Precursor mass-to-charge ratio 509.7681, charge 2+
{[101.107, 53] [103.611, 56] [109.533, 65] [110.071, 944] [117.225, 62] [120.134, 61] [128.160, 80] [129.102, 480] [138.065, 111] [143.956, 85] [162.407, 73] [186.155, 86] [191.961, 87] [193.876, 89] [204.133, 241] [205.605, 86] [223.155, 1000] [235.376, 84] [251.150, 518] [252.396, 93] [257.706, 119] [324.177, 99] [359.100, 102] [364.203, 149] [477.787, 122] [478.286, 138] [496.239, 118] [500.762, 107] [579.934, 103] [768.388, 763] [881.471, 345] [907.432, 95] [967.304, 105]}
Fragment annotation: 101.107 -> immonium K; 110.071 -> immonium H; 129.102 -> y1-H2O; 204.133 -> y2; 223.155 -> a2; 251.150 -> b2; 496.239 -> y4; 500.762 -> prec-H2O++; 768.388 -> y7; 881.471 -> y8
Assignment: HIGSKYQ(+0.98)GK
Chance of being right: 0.95
Mass error: -2.6 ppm | Share of listed intensity explained: 68% | Cleavages seen: 4 of 8 | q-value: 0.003 | Protein's organism: Flavobacterium johnsoniae | Precursor neutral mass: 1017.522 Da

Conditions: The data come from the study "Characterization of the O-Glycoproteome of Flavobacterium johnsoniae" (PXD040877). The sample comes from Flavobacterium johnsoniae UW101. Sample conditions: strain: UW101; extract: SDS-PAGE gel bands, trypsin digest. The digestion used trypsin. MS used: Orbitrap Fusion Lumos.